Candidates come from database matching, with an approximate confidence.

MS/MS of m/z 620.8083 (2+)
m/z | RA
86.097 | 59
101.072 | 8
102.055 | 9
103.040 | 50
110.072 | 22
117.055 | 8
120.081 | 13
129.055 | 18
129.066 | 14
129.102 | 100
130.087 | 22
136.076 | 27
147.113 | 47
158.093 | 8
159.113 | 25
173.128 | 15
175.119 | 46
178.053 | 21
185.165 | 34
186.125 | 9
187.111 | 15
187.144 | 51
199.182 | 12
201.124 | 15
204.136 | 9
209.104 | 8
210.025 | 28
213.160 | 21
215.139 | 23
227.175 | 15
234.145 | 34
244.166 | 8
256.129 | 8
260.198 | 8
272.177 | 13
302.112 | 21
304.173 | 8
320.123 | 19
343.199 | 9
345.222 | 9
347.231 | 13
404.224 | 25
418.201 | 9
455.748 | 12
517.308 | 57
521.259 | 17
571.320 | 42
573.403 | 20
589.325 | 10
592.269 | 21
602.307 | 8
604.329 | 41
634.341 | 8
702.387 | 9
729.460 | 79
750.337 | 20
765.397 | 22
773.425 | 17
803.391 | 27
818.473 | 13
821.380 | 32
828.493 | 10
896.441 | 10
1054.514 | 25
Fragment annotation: 175.119 y1 +R, 571.320 y5, 765.397 y7 +GH, 896.441 y8 +M, 1054.514 y10 +SA, 187.111 b2 +SV, 158.093 y1-NH3, 256.129 b3-H2O, 159.113 a2, 102.055 immonium E, 110.072 immonium H
Suggested sequence: SVSAMGHPAVER (0.90)
PTMs: none
Molecular formula: C51H85N17O17S
Calculated mass: 1239.6030 Da
Share of listed intensity explained: 16%
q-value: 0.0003
Protein match: Serine/threonine-protein kinase AKL1 (AKL1, P38080)
Position in protein: 10-21
Measured neutral mass: 1239.602 Da
Order not fixed by the main ion series: S1-V2, S3-A4, G6-H7, P8-E11

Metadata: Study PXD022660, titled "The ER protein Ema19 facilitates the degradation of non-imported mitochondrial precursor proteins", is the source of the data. Organisms in this study: Chlamydomonas reinhardtii and Saccharomyces cerevisiae. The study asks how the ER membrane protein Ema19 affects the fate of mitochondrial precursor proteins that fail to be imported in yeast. Sample details: material: cell lysate; medium: full medium with 2% glucose; extract: GFP-Trap co-immunoprecipitation, on-bead tryptic digest. Digestion protease: trypsin. Run on Q Exactive HF. The software merged each recognised isotope cluster into one peak at charge 1.